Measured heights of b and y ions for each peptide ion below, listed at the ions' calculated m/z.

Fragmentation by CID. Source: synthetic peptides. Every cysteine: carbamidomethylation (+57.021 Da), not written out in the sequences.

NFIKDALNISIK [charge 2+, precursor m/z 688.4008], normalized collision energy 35
260.197 4 y2
262.119 11 b2
345.184 2 b6^2+
347.229 41 y3
375.203 30 b3
401.727 1 b7^2+
437.256 2 y8^2+
458.748 3 b8^2+
460.313 23 y4
501.303 9 y9^2+
503.298 7 b4
515.290 1 b9^2+
557.845 100 y10^2+
558.806 5 b10^2+
574.356 8 y5
615.348 5 b11^2+
618.325 10 b5
631.379 95 y11^2+
758.477 2 y7
802.446 1 b7
873.504 3 y8
916.489 13 b8
1001.599 60 y9
1029.573 31 b9
1114.683 23 y10
1116.605 12 b10
1229.689 8 b11

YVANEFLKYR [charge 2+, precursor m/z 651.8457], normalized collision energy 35
263.139 21 b2
334.176 5 b3
338.182 27 y2
363.719 2 y5^2+
428.240 3 y6^2+
448.219 5 b4
466.277 25 y3
485.261 18 y7^2+
520.780 100 y8^2+
564.790 3 b9^2+
570.314 22 y9^2+
577.262 10 b5
579.361 24 y4
724.330 4 b6
726.430 41 y5
837.414 5 b7
855.472 19 y6
965.509 4 b8
969.515 21 y7
1040.552 71 y8
1128.572 7 b9
1139.621 1 y9

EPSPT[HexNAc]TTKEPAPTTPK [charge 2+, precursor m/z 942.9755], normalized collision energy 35
345.213 3 y3
446.261 1 y4
543.314 15 y5
636.304 1 b10^2+
711.404 28 y7
720.349 1 b12^2+
737.885 2 y12^2+
786.412 28 y13^2+
816.362 1 b6
821.396 3 b14^2+
829.928 30 y14^2+
840.446 52 y8
869.923 2 b15^2+
878.454 100 y15^2+
917.410 2 b7
968.541 5 y9
1045.505 2 b8
1069.589 5 y10
1170.636 8 y11
1174.547 6 b9
1342.637 4 b11
1439.690 4 b12
1571.816 2 y13
1641.785 4 b14

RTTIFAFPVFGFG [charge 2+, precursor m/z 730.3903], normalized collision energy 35
223.108 3 y2
280.129 3 y3
419.235 4 b7^2+
427.198 10 y4
467.761 2 b8^2+
472.288 15 b4
517.295 2 b9^2+
590.829 40 b10^2+
619.356 37 b5
623.319 61 y6
690.393 24 b6
692.874 100 b12^2+
770.387 15 y7
837.462 78 b7
841.424 3 y8
934.515 3 b8
988.493 11 y9
1033.583 25 b9
1101.577 2 y10
1180.651 22 b10
1202.625 2 y11
1237.673 12 b11

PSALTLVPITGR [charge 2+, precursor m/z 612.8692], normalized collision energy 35
185.092 1 b2
256.129 8 b3
333.188 2 y3
369.213 14 b4
446.272 1 y4
470.261 12 b5
543.325 100 y5
583.345 27 b6
642.393 55 y6
682.413 41 b7
755.477 34 y7
856.525 47 y8
892.550 1 b9
969.609 9 y9
1040.646 8 y10
1127.678 2 y11